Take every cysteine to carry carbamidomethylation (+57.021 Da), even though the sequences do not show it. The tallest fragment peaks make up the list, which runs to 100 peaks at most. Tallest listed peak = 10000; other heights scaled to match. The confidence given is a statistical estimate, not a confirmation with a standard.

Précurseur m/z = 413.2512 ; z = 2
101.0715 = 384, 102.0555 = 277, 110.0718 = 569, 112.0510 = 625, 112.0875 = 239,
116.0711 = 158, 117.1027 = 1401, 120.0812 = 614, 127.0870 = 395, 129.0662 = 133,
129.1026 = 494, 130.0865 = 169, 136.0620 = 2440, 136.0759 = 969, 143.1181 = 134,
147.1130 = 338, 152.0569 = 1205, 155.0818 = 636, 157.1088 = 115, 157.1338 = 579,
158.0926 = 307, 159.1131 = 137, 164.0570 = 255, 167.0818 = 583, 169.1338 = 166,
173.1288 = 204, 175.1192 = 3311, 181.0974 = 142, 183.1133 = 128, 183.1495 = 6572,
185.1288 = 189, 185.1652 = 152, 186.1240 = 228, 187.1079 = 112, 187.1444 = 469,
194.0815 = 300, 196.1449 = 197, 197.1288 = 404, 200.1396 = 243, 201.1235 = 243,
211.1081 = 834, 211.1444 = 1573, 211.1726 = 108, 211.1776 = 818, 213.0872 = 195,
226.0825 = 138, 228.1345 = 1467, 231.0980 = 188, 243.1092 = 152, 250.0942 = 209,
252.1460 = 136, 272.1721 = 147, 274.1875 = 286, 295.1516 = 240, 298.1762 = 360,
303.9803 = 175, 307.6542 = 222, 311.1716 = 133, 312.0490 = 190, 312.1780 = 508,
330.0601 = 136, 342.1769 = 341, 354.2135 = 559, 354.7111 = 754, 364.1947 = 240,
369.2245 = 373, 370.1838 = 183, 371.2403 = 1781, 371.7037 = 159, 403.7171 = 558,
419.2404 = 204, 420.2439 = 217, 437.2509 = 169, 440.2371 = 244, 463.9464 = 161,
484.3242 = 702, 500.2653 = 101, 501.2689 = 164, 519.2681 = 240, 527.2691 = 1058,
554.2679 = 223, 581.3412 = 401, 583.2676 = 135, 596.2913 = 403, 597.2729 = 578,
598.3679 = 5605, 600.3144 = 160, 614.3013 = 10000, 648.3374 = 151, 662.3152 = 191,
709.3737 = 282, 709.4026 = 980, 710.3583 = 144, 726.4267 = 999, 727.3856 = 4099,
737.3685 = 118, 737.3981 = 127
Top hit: VQNLPVR
Assignment confidence: 99%
Modified residues: none | Elemental formula: C36H64N12O10 | Monoisotopic mass: 824.4868 Da | Mass error: +1.2 ppm | Intensity explained: 28% | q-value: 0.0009 | Protein match: Msx2-interacting protein (Spen, Q62504) | Protein positions: 340-346 | Organism: Mus musculus | Order taken from the database: none
Peak annotations: 598.3679 y5 | 175.1192 y1 | 371.2403 y3 | 228.1345 b2 | 726.4267 y6 | 709.4026 y6-NH3 | 211.1081 b2-NH3 | 484.3242 y4 | 354.2135 y3-NH3 | 581.3412 y5-NH3 | 101.0715 Imm-Q | 342.1769 b3 | 158.0926 y1-NH3 | 274.1875 y2 | 200.1396 a2 | 112.0875 Imm-R-NH3 | 437.2509 b4-H2O | 157.1088 y1-H2O

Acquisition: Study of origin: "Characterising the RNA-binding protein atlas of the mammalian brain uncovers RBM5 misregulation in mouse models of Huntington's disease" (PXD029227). The material is from Mus musculus. Sample details: material: brain hemisphere dissociated cells; genotype: wild type (R6/2 littermate); treatment: UV cross-linked (254 nm); extract: oligo(dT) pull-down of RNA-bound peptides; method: Q Exactive HF, C18 nanoLC, DDA. Cleaved with trypsin. Which fragmentation method? HCD.